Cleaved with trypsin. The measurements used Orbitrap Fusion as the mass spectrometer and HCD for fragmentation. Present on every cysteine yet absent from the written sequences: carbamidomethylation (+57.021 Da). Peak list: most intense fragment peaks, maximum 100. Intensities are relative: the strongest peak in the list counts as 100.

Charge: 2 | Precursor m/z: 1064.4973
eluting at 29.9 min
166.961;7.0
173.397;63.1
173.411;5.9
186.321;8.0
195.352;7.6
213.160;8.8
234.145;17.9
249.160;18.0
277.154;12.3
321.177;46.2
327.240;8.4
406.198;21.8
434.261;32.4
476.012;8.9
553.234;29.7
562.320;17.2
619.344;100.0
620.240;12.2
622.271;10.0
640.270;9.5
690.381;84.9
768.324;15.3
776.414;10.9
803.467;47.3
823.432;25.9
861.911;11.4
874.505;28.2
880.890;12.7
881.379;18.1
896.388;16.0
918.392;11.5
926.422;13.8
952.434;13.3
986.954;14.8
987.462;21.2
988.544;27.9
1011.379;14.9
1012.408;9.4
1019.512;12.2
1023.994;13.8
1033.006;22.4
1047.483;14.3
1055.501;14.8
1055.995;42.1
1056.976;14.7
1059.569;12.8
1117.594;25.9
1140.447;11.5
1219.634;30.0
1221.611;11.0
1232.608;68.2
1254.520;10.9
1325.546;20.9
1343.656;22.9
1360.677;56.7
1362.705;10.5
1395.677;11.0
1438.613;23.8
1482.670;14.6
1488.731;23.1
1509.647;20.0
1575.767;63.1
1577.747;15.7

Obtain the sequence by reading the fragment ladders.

The precursor ion at m/z 1064.4973 carries charge 2+, so its neutral mass is 2126.980 Da.

y-ion series, C-terminus onward, starting at 19.018 (water plus a proton):
y2 234.145: +215.127 = a gap that may be K + S (this step gives no order)
y3 321.177: +87.032 = S
y4 434.261: +113.084 = L/I
y5 562.320: +128.059 = Q
y6 619.344: +57.024 = G
y7 690.381: +71.037 = A
y8 803.467: +113.086 = L/I
y9 874.505: +71.038 = A
y10 988.544: +114.039 = N
y11 1117.594: +129.050 = E
y12 1232.608: +115.014 = D
y13 1360.677: +128.069 = Q
y14 1488.731: +128.054 = Q
y15 1575.767: +87.036 = S
Whole peptide (MH+) minus the last y ion: 552.22 = an open gap

Start at 1.007 (a proton) and follow the b series from the N-terminus:
b2 277.154: +276.147 = a gap that may be L/I + Y (this step gives no order)
b3 406.198: +129.044 = E
b4 553.234: +147.036 = M(+15.99)
b5 640.270: +87.036 = S
b6 768.324: +128.054 = Q
b7 896.388: +128.064 = Q
b9 1140.447: +244.059 = a gap that may be D + E (this step gives no order)
b11 1325.546: +185.099 = a gap that may be A + N, or G + K, or G + Q (this step gives no order)
b12 1438.613: +113.067 = L/I
b13 1509.647: +71.034 = A

So far the sequence reads <276.147>EM(+15.99)SQQDENALAGQLS<215.127>, with masses in place of the unread parts. I and L are not distinguished.

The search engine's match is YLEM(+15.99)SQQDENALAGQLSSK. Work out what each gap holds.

- YL: calculated 276.147, observed 276.147
- SK: calculated 215.127, observed 215.127
Total: 2126.979 Da calculated, 2126.980 Da from the precursor.

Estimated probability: 0.99
Fragment annotation:
ion	m/z
y6	619.344
y7	690.381
y12	1232.608
y15	1575.767
y13	1360.677
y8	803.467
y3	321.177
precursor-NH3++	1055.995
y4	434.261
b4	553.234
y9	874.505
y10	988.544
y11	1117.594
b12	1438.613
y14	1488.731
y13-NH3	1343.656
b3	406.198
b11	1325.546
b13	1509.647
a2	249.160
y2	234.145
y5	562.320
b7	896.388
b6	768.324
precursor-H2O++	1055.501
y17++	926.422
b2	277.154
b9	1140.447
y16++	861.911
b5	640.270